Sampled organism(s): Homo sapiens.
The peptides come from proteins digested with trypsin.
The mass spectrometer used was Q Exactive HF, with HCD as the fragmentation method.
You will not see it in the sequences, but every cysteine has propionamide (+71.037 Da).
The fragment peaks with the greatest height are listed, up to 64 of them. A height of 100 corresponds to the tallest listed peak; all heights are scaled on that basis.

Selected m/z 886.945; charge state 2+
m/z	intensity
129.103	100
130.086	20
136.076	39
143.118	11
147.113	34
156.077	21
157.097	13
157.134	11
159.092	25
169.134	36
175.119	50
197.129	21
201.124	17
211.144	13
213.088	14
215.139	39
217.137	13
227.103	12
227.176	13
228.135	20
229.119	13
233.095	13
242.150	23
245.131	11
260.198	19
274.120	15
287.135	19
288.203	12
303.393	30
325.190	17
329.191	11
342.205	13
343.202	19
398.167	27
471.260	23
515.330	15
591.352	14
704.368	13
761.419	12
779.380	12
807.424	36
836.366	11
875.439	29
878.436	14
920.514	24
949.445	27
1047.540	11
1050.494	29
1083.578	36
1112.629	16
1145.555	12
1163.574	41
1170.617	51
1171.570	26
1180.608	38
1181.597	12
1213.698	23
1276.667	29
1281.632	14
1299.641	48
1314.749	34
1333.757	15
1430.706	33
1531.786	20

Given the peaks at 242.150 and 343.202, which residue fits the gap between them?
Difference 101.052, in line with threonine (T) (residue mass 101.048).

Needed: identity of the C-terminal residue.
The residue is lysine (K).

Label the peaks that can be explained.
y1-H2O	129.103
y10	1170.617
y11	1299.641
imm. Y	136.076
y9	1083.578
y7	807.424
y1	147.113
y12	1430.706
y8	920.514
b3	242.150
y1-NH3	130.086
y2	260.198
b4	343.202
b4-H2O	325.190
y5	591.352
y11-H2O	1281.632
p-NH3++	878.436

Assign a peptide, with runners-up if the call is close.
AGITMESYLSESLMLK
Match confidence: 99%

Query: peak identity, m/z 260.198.
It is y2 at m/z 260.198: the last 2 residues (LK), charge 1+.

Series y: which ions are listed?
y1, y2, y5, y7, y8, y9, y10, y11 and y12.

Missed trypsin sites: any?
None present.

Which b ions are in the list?
b3 and b4.